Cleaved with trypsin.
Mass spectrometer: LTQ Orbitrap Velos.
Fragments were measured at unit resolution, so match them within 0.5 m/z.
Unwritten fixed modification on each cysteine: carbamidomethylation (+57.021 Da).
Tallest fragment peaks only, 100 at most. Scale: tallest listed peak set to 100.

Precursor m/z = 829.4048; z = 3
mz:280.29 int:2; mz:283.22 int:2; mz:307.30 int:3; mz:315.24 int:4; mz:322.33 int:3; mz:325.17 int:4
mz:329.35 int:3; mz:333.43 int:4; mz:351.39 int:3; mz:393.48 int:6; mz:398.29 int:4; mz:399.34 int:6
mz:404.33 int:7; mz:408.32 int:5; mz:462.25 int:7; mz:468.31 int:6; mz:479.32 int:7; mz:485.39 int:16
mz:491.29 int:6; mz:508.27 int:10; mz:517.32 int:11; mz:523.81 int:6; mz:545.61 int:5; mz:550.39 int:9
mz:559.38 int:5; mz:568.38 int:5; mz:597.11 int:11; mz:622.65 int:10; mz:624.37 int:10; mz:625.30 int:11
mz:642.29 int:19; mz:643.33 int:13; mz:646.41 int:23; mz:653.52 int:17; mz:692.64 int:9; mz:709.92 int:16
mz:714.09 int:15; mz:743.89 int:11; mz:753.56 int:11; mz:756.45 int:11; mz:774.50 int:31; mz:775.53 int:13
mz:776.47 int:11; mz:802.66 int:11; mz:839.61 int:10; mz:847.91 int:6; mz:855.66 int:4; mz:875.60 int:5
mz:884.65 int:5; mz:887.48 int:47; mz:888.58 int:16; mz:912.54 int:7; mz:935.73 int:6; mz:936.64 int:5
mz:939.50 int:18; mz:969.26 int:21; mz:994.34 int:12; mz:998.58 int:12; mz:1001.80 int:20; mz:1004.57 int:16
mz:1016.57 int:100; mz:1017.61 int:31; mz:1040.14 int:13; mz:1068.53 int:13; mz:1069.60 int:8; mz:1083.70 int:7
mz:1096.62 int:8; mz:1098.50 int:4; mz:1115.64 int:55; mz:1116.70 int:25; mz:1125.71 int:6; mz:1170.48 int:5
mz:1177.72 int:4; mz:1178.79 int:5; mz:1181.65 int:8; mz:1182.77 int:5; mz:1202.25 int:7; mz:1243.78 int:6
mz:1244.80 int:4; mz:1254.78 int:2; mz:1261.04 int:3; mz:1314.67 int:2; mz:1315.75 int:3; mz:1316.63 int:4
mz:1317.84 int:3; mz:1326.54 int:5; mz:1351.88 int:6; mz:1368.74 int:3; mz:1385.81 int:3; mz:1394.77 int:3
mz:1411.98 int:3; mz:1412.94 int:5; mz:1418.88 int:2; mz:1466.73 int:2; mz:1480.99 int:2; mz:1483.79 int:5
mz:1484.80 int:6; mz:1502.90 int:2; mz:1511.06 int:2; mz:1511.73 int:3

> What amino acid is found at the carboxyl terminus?
Residue: lysine (K).

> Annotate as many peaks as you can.
329.35 = b3+, 408.32 = y4+, 462.25 = y5-NH3+, 468.31 = b4-NH3+, 479.32 = y5+, 485.39 = b4+, 550.39 = y6+, 597.11 = b12++, 646.41 = y7-NH3+, 653.52 = b13++, 709.92 = b14++, 743.89 = y22+++, 774.50 = b15++, 912.54 = b17++, 939.50 = y9+, 969.26 = b18++, 1001.80 = y20++, 1004.57 = b19++, 1040.14 = b20++, 1068.53 = y10+, 1069.60 = y10+ isotope, 1083.70 = b21++, 1181.65 = y11+, 1182.77 = y11+ isotope, 1351.88 = y13+, 1418.88 = b14+

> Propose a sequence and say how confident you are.
CPARPPPSGSQGLLEEM[Oxidation]LAASSSK (99%)